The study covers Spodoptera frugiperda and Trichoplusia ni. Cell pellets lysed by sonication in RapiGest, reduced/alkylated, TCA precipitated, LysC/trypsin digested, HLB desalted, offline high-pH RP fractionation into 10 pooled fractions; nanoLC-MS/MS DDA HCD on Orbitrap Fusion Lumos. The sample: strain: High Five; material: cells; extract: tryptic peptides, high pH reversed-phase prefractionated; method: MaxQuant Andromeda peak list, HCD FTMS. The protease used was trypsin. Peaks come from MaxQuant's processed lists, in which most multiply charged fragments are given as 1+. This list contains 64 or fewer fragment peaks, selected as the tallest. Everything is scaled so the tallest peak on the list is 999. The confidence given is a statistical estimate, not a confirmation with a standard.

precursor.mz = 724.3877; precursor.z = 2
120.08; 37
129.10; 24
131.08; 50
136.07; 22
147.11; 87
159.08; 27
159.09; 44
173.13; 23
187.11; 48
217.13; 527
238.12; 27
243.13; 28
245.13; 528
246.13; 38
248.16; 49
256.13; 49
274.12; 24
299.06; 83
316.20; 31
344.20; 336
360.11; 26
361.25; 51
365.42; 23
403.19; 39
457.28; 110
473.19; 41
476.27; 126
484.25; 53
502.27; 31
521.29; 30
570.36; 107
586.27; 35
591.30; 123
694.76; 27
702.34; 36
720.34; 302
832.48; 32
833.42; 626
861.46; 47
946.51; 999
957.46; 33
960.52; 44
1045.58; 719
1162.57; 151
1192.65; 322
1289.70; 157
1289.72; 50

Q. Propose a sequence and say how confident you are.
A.
1. SAPFVLIEDDLTK, near certain

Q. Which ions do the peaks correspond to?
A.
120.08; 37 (imm. F)
129.10; 24 (y(1)-18)
131.08; 50 (a(2))
136.07; 22 (?)
147.11; 87 (y(1))
159.08; 27 (b(2))
159.09; 44 (?)
173.13; 23 (?)
187.11; 48 (?)
217.13; 527 (internal PF-28)
238.12; 27 (b(3)-18)
243.13; 28 (internal IE)
245.13; 528 (internal PF)
246.13; 38 (?)
248.16; 49 (y(2))
256.13; 49 (b(3))
274.12; 24 (?)
299.06; 83 (?)
316.20; 31 (?)
344.20; 336 (internal PFV)
360.11; 26 (internal EDD)
361.25; 51 (y(3))
365.42; 23 (?)
403.19; 39 (b(4))
457.28; 110 (internal PFVL)
473.19; 41 (internal IEDD)
476.27; 126 (y(4))
484.25; 53 (b(5)-18)
502.27; 31 (b(5))
521.29; 30 (?)
570.36; 107 (?)
586.27; 35 (?)
591.30; 123 (y(5))
694.76; 27 (?)
702.34; 36 (?)
720.34; 302 (y(6))
832.48; 32 (?)
833.42; 626 (y(7))
861.46; 47 (?)
946.51; 999 (y(8))
957.46; 33 (?)
960.52; 44 (?)
1045.58; 719 (y(9))
1162.57; 151 (?)
1192.65; 322 (y(10))
1289.70; 157 (y(11))
1289.72; 50 (?)

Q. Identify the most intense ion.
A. That peak, m/z 946.51, is y(8): the last 8 residues (LIEDDLTK), charge 1+.

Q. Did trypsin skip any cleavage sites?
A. No, none.

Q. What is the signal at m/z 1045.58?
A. For m/z 1045.58, the assignment is y(9): the last 9 residues (VLIEDDLTK), charge 1+.

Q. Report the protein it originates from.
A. Elongator complex protein 5 (LOC113503176, A0A7E5WKE4, Trichoplusia ni), residues 33 to 45.